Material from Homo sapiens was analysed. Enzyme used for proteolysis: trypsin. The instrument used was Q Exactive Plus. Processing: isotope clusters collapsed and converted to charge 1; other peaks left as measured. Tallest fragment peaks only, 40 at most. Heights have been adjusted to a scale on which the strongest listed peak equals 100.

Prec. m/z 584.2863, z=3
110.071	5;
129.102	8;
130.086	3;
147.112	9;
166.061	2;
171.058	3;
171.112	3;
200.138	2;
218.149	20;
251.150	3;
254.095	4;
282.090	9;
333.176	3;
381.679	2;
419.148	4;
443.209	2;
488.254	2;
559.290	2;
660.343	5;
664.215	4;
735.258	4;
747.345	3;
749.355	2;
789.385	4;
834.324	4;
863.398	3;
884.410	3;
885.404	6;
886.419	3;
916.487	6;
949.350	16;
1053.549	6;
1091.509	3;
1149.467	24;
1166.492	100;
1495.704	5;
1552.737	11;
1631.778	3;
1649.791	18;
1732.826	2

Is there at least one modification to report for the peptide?
The answer is no.

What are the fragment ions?
488.254 y(4); 559.290 y(5) +A; 660.343 y(6) +T; 789.385 y(7) +E; 1495.704 y(13); 1552.737 y(14) +G; 1649.791 y(15) +P; 863.398 b(8); 1091.509 b(10) +VE; 1631.778 y(15)-H2O; 171.112 a(2); 110.071 H immonium

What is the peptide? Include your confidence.
TPGNNLHEVETAQGQR
Reliability: near certain, 99%
Alternative assignments: -

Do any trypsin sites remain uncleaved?
No.

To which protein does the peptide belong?
Probable RNA-binding protein EIF1AD (EIF1AD, Q8N9N8), residues 33 to 48.

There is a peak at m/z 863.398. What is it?
For m/z 863.398, the assignment is b(8): the first 8 residues (TPGNNLHE), charge 1+.